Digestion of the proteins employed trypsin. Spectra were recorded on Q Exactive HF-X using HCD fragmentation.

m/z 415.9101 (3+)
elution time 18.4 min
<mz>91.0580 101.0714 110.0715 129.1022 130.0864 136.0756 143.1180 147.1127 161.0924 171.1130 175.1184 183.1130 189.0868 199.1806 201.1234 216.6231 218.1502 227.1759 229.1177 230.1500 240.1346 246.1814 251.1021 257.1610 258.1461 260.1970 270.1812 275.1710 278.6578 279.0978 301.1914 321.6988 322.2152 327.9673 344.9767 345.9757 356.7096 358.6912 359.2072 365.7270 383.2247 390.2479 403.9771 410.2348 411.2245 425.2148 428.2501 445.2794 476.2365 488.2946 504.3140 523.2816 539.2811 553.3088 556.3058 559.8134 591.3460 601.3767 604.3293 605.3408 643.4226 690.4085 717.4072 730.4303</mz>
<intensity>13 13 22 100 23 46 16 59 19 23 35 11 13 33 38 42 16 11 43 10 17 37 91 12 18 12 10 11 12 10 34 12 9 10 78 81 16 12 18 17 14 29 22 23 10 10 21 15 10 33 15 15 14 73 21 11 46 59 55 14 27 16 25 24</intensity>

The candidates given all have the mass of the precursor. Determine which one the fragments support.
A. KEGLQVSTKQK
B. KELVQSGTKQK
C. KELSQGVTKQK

(A)
b and y ions matched: 9 for A, 4 for B and 4 for C.

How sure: very strong
Peak labels: y1+ (147.1127); y2+ (275.1710); y4+ (504.3140); y5+ (591.3460); y6+ (690.4085); b2+ (258.1461); b4+ (428.2501); b5+ (556.3058); b5++ (278.6578); y1-H2O+ (129.1022); y1-NH3+ (130.0864); y2-H2O+ (257.1610); b2-H2O+ (240.1346); b4-NH3+ (411.2245); b5-NH3+ (539.2811); a2+ (230.1500); parent-NH3+++ (410.2348); imm(Q) (101.0714)